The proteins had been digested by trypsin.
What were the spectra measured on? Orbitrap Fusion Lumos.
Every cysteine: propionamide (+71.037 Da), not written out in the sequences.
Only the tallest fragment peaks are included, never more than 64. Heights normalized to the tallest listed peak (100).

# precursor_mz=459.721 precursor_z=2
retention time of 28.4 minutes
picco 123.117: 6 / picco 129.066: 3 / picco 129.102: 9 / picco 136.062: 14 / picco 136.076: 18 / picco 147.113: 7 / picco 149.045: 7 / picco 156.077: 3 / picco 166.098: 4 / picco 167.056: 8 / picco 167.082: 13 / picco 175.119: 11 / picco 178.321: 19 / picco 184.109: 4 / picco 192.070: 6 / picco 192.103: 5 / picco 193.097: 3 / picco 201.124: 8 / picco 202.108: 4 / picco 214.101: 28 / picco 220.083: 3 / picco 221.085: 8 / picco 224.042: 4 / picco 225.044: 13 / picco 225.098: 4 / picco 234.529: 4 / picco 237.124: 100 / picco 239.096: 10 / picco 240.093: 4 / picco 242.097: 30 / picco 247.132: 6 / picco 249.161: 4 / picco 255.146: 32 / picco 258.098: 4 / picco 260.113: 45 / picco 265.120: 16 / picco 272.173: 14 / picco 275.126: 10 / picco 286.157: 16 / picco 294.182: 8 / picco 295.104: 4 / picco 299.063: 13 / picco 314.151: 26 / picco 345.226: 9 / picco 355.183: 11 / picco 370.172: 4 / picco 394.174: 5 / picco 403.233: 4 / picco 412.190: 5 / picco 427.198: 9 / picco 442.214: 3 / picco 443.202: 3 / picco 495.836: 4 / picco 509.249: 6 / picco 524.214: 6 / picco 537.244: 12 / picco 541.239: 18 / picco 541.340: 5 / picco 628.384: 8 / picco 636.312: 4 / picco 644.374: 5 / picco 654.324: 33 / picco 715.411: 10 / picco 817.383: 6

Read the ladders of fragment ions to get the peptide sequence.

For the precursor at m/z 459.721 in charge state 2+, the neutral mass is 917.427 Da.

y series (read from the C-terminus; start 19.018, water plus a proton):
y2 255.146: +236.128 = maybe H + V; order not shown
y3 370.172: +115.026 = D
y4 427.198: +57.026 = G
y5 541.239: +114.041 = N
y6 654.324: +113.085 = L/I
y7 817.383: +163.059 = Y
Between the last y ion and the whole peptide (MH+): 101.05 = T

Together the steps give TYLNGD[gap 236.128], with each open stretch written as its mass. L stands for leucine or isoleucine, which have the same mass.

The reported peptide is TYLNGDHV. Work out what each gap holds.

236.128: HV, 236.127 by calculation
Calculated mass 917.424 Da; observed 917.427 Da.

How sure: almost certain
Assigned peaks:
237.124 a2
654.324 y6
255.146 y2
214.101 y4 2+
541.239 y5
136.076 imm(Y)
265.120 b2
427.198 y4
524.214 y5-NH3
817.383 y7
370.172 y3
636.312 y6-H2O